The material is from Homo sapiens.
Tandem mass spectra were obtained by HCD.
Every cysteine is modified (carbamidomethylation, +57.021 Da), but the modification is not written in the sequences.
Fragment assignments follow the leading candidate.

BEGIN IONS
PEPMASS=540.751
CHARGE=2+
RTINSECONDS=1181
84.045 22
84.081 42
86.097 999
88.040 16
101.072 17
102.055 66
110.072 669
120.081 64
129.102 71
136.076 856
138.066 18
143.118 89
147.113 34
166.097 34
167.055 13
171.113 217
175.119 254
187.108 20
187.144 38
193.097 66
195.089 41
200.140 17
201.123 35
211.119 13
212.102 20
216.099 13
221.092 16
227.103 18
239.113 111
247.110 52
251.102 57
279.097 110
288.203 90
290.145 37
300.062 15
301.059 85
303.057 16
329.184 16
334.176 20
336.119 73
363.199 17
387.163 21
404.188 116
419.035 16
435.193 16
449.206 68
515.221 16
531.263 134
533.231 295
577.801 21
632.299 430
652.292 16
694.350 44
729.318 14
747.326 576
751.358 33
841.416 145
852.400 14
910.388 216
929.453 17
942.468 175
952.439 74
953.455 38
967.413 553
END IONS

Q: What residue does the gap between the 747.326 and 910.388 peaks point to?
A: The gap comes to 163.062. The residue that fits is tyrosine (Y), residue mass 163.063.

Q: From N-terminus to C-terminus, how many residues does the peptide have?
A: The peptide is 9 residues long.

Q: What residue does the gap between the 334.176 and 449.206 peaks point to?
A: The interval measures 115.030 and matches aspartate (D), residue mass 115.027.

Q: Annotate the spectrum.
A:
y1 +R 175.119
y2 +D 290.145
y3 +N 404.188
y4 +E 533.231
y5 +V 632.299
y6 +D 747.326
y7 +Y 910.388
y8 +G 967.413
b2 +LG 171.113
b3 +Y 334.176
b4 +D 449.206
y3-NH3 387.163
y4-H2O 515.221
y6-H2O 729.318
a2 143.118
internal-GY-CO 193.097
internal-GY 221.092
internal-YD-CO 251.102
internal-YD 279.097
internal-GYD 336.119
E-H2O immonium 84.045
L/I immonium 86.097
D immonium 88.040
E immonium 102.055
Y immonium 136.076

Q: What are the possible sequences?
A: LGYDVENDR (0.99)